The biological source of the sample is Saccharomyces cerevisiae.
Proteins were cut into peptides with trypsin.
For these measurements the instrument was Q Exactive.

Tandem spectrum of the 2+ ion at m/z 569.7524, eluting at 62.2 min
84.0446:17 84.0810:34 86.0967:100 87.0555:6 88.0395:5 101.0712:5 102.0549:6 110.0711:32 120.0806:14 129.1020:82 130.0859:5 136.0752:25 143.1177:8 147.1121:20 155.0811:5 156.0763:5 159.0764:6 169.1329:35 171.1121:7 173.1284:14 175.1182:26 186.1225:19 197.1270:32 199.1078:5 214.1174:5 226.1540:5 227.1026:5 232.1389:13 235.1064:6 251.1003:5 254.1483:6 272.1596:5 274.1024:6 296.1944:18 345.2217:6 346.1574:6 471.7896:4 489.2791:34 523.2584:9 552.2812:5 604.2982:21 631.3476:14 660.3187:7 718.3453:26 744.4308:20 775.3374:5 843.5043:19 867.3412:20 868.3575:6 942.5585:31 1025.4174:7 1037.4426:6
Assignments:
y1 175.12
y2 232.14
y3 345.22
y5 489.28
y6 604.30
y7 718.35
y8 867.34
y10 1025.42
b2 171.11
b3 272.16
b3-H2O 254.15
a2 143.12
Imm-L/I 86.10
Imm-N 87.06
Imm-D 88.04
Best candidate: LGTC[+45.9877]NDGSLGR (99%)
Mods: methylthio (MMTS) blocking on C4
Elemental formula: C43H75N15O17S2
Monoisotopic mass: 1137.4907 Da
Backbone bonds with an ion: 9 of 10
Protein: Calcium-channel protein CCH1 (CCH1, P50077)
Location: 1366-1376